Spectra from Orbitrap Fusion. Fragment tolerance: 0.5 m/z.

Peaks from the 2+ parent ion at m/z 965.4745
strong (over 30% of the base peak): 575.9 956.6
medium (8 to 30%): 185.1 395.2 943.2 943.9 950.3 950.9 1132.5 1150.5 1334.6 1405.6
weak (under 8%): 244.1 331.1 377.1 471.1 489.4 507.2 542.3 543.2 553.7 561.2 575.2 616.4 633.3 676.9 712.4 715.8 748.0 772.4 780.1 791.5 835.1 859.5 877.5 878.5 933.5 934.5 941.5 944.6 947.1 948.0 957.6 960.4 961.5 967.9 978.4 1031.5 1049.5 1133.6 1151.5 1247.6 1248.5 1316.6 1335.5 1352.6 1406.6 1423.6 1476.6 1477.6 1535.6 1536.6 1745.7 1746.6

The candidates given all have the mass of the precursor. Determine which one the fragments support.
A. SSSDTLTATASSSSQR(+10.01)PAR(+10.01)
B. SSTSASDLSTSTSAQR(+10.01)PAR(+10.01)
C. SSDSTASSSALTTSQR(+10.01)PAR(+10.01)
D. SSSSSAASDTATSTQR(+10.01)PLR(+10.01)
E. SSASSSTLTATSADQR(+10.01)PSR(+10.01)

Best fit: D
Match counts for b and y ions: 5 for A, 3 for B, 7 for C, 21 for D and 6 for E.

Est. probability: 99%
Labelled peaks: y1 at 185.1; y3 at 395.2; y4 at 561.2; y7 at 877.5; y8 at 978.4; y9 at 1049.5; y10 at 1150.5; y10++ at 575.9; y11++ at 633.3; y12++ at 676.9; y13 at 1423.6; y13++ at 712.4; y14++ at 748.0; y15++ at 791.5; y16++ at 835.1; y17++ at 878.5; b6 at 507.2; b9 at 780.1; b16 at 1535.6; b18 at 1745.7; y3-H2O at 377.1; y4-H2O at 543.2; y6-H2O at 772.4; y7-H2O at 859.5; y8-H2O at 960.4; y9-H2O at 1031.5; y10-H2O at 1132.5; y11-H2O at 1247.6; y12-H2O at 1334.6; y13-H2O at 1405.6; y14-H2O at 1476.6; b3-H2O at 244.1; b4-H2O at 331.1; b11-H2O at 934.5; precursor-H2O++ at 956.6; y10 13C at 1151.5; y12-H2O 13C at 1335.5; b16 13C at 1536.6; b18 13C at 1746.6